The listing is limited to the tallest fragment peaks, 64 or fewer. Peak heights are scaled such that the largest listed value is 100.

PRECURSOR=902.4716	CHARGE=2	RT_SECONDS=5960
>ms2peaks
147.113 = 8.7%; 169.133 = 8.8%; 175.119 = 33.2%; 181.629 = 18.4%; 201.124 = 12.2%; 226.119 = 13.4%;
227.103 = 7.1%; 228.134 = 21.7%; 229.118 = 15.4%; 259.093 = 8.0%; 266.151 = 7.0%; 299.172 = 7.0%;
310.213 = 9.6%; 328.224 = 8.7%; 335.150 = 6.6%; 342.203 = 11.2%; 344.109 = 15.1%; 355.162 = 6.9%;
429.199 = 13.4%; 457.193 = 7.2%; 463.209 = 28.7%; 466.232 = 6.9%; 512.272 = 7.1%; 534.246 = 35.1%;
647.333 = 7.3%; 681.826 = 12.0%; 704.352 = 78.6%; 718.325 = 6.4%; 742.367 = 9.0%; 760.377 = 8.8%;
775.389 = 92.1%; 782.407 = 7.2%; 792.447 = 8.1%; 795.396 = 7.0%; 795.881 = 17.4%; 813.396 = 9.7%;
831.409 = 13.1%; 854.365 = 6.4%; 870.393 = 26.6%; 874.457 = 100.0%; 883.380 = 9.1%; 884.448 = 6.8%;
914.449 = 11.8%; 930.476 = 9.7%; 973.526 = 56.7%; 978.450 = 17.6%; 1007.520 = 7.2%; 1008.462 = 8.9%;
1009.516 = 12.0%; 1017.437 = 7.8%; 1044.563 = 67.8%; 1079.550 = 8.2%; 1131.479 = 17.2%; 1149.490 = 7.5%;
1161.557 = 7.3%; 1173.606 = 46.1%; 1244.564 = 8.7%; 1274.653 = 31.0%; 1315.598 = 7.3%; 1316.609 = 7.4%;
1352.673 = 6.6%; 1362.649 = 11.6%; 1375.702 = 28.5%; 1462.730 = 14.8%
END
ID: LDLSTTEAVVAGIAGAC[Carbamidomethyl]R, probability 99%
Precursor error: +5.0 ppm | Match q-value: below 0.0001 | Observed mass: 1802.929 Da
Labelled peaks:
| m/z | ion |
|---|---|
| 175.119 | y1 |
| 201.124 | a2 |
| 228.134 | int VAG |
| 229.118 | b2 |
| 299.172 | int GIAG |
| 335.150 | y2 |
| 342.203 | b3 |
| 463.209 | y4 |
| 512.272 | b5-H2O |
| 534.246 | y5 |
| 647.333 | y6 |
| 704.352 | y7 |
| 742.367 | b7-H2O |
| 760.377 | b7 |
| 775.389 | y8 |
| 813.396 | b8-H2O |
| 831.409 | b8 |
| 874.457 | y9 |
| 930.476 | b9 |
| 973.526 | y10 |
| 1044.563 | y11 |
| 1173.606 | y12 |
| 1274.653 | y13 |
| 1375.702 | y14 |
| 1462.730 | y15 |

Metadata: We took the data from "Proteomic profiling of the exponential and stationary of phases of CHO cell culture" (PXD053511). The sample material stems from Cricetulus griseus. Cells treated briefly with cycloheximide, pelleted, RIPA lysis with sonication, semi-automated SP3 tryptic digestion; nano-LC C18 (50 cm PepMap) 140 min gradient, Orbitrap Eclipse positive-mode DDA with HCD, Orbitrap MS2. Proteolytic enzyme: trypsin. The measurements used Orbitrap Eclipse as the mass spectrometer and HCD for fragmentation.